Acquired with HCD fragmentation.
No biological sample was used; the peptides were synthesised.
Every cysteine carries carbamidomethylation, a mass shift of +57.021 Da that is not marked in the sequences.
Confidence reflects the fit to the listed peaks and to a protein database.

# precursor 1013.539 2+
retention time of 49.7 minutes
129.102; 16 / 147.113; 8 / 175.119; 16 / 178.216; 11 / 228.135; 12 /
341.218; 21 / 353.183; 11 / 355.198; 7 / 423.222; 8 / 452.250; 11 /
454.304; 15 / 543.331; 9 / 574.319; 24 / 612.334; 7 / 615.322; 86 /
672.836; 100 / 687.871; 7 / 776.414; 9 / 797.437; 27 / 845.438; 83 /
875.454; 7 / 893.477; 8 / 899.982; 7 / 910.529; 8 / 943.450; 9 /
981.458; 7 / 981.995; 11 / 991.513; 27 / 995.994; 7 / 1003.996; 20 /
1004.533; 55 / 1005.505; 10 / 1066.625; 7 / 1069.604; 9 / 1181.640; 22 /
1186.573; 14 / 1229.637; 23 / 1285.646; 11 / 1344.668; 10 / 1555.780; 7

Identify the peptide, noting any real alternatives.
VQLILDDLGVDAAEGRWR
Confidence in the match: very high
Not ruled out: n/a

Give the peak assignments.
y1 175.119; b2 228.135; b3 341.218; b4 454.304; y4 574.319; y11++ 615.322; y12++ 672.836; b7 797.437; y7 845.438; y16++ 899.982; b8 910.529; p-H2O++ 1004.533; b10 1066.625; b11 1181.640; y11 1229.637; y12 1344.668